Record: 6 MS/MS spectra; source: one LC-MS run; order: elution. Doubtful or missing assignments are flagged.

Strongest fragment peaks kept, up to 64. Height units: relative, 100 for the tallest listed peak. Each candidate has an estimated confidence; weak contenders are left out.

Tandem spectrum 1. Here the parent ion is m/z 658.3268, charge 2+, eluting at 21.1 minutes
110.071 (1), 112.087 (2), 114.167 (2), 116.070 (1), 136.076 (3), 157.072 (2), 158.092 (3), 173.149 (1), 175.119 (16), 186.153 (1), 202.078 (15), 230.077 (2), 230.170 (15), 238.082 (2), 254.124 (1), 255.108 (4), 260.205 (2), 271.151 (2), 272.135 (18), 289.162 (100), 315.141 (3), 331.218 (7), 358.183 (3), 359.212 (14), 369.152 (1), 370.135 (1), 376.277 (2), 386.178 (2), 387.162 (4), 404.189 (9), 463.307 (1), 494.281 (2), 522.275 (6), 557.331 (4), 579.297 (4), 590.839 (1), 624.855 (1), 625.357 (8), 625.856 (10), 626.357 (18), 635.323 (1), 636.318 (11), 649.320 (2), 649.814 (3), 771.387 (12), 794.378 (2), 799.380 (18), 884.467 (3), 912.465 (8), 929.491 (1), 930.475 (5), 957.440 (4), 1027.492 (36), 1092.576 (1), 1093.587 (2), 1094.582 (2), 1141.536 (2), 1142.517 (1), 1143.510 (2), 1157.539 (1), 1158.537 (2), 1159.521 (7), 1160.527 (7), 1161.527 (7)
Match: [TMT6plex]-EYGGYLN[Deamidated]NR - 99%
What each peak is: 175.12 is y_1 | 289.16 is y_2 | 404.19 is y_3 | 794.38 is y_7 | 957.44 is y_8 | 359.21 is b_1 | 522.28 is b_2 | 579.30 is b_3 | 636.32 is b_4 | 799.38 is b_5 | 912.47 is b_6 | 1027.49 is b_7 | 1141.54 is b_8 | 158.09 is y_1-NH3 | 271.15 is y_2-H2O | 272.14 is y_2-NH3 | 386.18 is y_3-H2O | 387.16 is y_3-NH3 | 331.22 is a_1 | 494.28 is a_2 | 771.39 is a_5 | 884.47 is a_6 | 649.32 is prec-H2O²⁺ | 649.81 is prec-NH3²⁺ | 230.08 is internal-N[Deamidated]N | 112.09 is imm R-NH3 | 136.08 is imm Y | 230.17 is cleaved tag

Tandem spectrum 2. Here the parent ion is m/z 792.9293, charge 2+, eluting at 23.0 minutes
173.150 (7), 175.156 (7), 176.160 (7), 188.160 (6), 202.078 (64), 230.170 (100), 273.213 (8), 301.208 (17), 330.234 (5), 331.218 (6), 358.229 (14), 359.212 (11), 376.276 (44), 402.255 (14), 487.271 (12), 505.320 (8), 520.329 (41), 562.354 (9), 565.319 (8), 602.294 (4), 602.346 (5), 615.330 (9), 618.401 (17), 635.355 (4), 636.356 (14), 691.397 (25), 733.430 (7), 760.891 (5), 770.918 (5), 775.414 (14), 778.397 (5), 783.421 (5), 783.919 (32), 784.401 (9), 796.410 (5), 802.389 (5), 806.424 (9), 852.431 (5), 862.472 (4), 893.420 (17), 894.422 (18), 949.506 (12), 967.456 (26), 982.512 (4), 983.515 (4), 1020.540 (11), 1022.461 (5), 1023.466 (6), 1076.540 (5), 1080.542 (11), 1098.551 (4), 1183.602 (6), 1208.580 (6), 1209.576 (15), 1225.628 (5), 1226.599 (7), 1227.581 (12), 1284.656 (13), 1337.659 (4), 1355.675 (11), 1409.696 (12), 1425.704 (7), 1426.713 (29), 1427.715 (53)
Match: not identified

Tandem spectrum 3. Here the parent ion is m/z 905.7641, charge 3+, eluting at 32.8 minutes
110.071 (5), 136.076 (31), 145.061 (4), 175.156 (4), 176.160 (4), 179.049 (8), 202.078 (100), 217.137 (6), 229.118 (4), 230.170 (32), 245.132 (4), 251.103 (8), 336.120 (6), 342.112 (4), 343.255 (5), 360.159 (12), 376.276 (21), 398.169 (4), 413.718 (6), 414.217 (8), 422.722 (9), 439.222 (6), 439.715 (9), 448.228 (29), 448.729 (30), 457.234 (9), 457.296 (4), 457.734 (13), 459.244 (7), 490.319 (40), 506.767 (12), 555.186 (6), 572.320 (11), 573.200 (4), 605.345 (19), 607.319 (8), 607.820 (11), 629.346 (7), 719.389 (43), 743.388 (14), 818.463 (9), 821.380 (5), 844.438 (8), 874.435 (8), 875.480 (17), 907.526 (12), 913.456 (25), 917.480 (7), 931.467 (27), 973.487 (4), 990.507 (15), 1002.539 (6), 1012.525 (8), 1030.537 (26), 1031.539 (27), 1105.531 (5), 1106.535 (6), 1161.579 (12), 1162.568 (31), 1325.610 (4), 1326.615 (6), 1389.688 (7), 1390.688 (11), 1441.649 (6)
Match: [TMT6plex]-LNDGNTSVMLDYGDN[Deamidated]GVNDNK[TMT6plex] picked at isotope +1 - 90%
What each peak is: 376.28 is y_1 | 490.32 is y_2 | 605.35 is y_3 | 719.39 is y_4 | 818.46 is y_5 | 875.48 is y_6 | 990.51 is y_7 | 1105.53 is y_8 | 1325.61 is y_10 | 343.26 is b_1 | 457.30 is b_2 | 572.32 is b_3 | 629.35 is b_4 | 743.39 is b_5 | 844.44 is b_6 | 931.47 is b_7 | 1030.54 is b_8 | 1161.58 is b_9 | 1389.69 is b_11 | 973.49 is y_7-NH3 | 913.46 is b_7-H2O | 1012.53 is b_8-H2O | 1002.54 is a_8 | 217.14 is internal-ML-CO | 229.12 is internal-LD | 245.13 is internal-ML | 336.12 is internal-DYG | 360.16 is internal-MLD | 136.08 is imm Y | 230.17 is cleaved tag | 1031.54 is b_8 M+1 | 1106.54 is y_8 M+1 | 1326.62 is y_10 M+1 | 1390.69 is b_11 M+1

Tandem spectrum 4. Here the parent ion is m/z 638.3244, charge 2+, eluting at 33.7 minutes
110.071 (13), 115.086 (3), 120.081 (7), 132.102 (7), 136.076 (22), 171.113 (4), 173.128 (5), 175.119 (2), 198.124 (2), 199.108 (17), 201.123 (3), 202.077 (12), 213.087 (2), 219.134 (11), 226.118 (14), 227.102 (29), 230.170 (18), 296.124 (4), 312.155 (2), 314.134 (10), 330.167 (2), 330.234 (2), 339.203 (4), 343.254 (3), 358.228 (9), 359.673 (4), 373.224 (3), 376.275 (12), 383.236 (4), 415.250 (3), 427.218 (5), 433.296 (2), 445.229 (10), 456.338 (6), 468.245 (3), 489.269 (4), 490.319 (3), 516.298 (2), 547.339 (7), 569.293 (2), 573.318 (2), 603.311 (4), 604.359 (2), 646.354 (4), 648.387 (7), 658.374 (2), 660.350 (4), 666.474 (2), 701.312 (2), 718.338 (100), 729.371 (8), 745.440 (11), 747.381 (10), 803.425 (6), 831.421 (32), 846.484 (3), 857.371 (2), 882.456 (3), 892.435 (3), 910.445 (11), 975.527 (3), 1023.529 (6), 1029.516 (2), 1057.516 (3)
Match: [TMT6plex]-QMNDLPESL - 99%
What each peak is: 132.10 is y_1 | 219.13 is y_2 | 445.23 is y_4 | 358.23 is b_1 | 489.27 is b_2 | 603.31 is b_3 | 718.34 is b_4 | 831.42 is b_5 | 1057.52 is b_7 | 201.12 is y_2-H2O | 330.17 is y_3-H2O | 427.22 is y_4-H2O | 701.31 is b_4-NH3 | 330.23 is a_1 | 803.43 is a_5 | 1029.52 is a_7 | 296.12 is internal-PES-H2O | 314.13 is internal-PES | 230.17 is cleaved tag

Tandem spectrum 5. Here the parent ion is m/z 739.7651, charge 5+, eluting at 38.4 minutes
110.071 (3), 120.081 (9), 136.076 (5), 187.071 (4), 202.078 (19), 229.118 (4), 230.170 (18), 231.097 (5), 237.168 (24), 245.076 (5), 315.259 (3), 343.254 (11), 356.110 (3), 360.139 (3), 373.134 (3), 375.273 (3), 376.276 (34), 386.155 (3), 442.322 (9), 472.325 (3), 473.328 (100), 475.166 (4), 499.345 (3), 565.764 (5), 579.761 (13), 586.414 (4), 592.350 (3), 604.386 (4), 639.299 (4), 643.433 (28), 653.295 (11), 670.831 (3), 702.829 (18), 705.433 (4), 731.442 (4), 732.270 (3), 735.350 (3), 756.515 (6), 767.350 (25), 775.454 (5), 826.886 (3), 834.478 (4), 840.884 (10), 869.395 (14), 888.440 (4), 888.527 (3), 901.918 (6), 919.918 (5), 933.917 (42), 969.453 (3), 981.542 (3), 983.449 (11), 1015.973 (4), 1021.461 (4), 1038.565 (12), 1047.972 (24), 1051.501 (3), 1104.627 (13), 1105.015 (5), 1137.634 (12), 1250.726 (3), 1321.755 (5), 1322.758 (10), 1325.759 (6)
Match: [TMT6plex]-QM[Oxidation]GSSGGGNHFVEFGEVEITEEDEQIGLPK[TMT6plex] - 40% or [TMT6plex]-QM[Oxidation]GSSGGGNHFVEFGEVEITEEEDQIGLPK[TMT6plex] - 40% or [TMT6plex]-Q[Deamidated]MGTSGGGN[Deamidated]HFVEFGEVEITEEDEQIGLPK[TMT6plex] - 5%
What each peak is (best match): 376.28 is y_1 | 473.33 is y_2 | 237.17 is y_2²⁺ | 586.41 is y_3 | 643.43 is y_4 | 756.52 is y_5 | 1021.46 is b_9 | 579.76 is b_10²⁺ | 653.30 is b_11²⁺ | 702.83 is b_12²⁺ | 767.35 is b_13²⁺ | 840.88 is b_14²⁺ | 869.40 is b_15²⁺ | 933.92 is b_16²⁺ | 983.45 is b_17²⁺ | 1047.97 is b_18²⁺ | 187.07 is internal-GE | 229.12 is internal-VE | 231.10 is internal-TE | 245.08 is internal-ED | 360.14 is internal-TEE | 373.13 is internal-DEQ | 475.17 is internal-TEED | 110.07 is imm H | 120.08 is imm F | 230.17 is cleaved tag

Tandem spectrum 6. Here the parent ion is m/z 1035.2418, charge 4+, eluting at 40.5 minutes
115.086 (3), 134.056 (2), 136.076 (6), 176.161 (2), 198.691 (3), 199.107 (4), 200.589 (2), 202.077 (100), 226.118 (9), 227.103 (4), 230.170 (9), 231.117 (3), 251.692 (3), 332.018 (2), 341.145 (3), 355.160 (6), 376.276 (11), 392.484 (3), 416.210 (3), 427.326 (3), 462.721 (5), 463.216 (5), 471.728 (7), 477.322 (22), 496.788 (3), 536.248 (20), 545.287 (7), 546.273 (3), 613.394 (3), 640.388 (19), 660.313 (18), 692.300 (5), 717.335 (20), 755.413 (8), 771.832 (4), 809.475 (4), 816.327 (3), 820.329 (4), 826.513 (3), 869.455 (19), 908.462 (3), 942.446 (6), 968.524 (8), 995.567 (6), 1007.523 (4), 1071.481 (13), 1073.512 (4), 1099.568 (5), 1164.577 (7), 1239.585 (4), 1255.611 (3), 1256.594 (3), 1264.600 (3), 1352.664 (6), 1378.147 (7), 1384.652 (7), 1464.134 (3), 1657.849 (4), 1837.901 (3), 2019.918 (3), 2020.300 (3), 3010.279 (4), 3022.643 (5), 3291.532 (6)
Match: [TMT6plex]-SNNN[Deamidated]GPQEIAEPEPDNEHVFQFSDLMVNDYTK[TMT6plex] - 80% or [TMT6plex]-SNN[Deamidated]NGPQEIAEPEPDNEHVFQFSDLMVNDYTK[TMT6plex] - 5% or [TMT6plex]-SN[Deamidated]NNGPQEIAEPEPDNEHVFQFSDLMVNDYTK[TMT6plex] - 5%
What each peak is (best match): 376.28 is y_1 | 477.32 is y_2 | 640.39 is y_3 | 755.41 is y_4 | 869.46 is y_5 | 968.52 is y_6 | 1099.57 is y_7 | 1264.60 is y_19²⁺ | 545.29 is b_3 | 660.31 is b_4 | 717.34 is b_5 | 942.45 is b_7 | 1071.48 is b_8 | 1255.61 is b_10 | 1384.65 is b_11 | 355.16 is internal-PQE | 463.22 is internal-FSDL | 692.30 is internal-PDNEHV | 136.08 is imm Y | 230.17 is cleaved tag

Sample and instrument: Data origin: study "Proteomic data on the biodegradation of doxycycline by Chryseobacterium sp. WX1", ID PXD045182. Source species: Chryseobacterium sp. P567. Experimental condition: strain: WX1; material: cells; time: 24 h; medium: doxycycline degradation medium. Enzymatic digestion was performed using trypsin. Run on Orbitrap Exploris 480, fragmented with HCD.